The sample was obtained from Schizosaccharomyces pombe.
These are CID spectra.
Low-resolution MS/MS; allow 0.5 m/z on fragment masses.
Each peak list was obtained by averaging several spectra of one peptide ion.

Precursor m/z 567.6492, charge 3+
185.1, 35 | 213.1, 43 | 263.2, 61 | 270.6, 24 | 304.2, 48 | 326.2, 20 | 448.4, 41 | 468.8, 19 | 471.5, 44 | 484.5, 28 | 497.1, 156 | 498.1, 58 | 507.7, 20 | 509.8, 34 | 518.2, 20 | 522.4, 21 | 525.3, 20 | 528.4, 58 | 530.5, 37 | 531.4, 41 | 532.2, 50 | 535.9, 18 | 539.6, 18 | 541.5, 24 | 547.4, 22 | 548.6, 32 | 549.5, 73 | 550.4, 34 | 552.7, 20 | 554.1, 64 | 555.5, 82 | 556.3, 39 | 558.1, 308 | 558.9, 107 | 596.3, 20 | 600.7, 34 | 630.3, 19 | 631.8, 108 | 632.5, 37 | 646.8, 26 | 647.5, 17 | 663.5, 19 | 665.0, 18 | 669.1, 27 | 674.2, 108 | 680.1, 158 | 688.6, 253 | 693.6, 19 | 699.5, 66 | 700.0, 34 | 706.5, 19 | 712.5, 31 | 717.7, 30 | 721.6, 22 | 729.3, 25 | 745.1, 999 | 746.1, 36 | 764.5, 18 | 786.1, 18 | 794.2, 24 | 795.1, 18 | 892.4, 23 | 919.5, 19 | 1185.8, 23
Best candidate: LVIIDEVHLLHDER - 99%
PTMs: none; Chemical formula: C76H125N21O23; Bond coverage: 4 of 13; Taxon: Schizosaccharomyces pombe
Labelled peaks: 304.2: y2; 631.8: y10 2+; 688.6: y11 2+; 745.1: y12 2+; 497.1: y12 3+; 213.1: b2; 699.5: b12 2+; 185.1: a2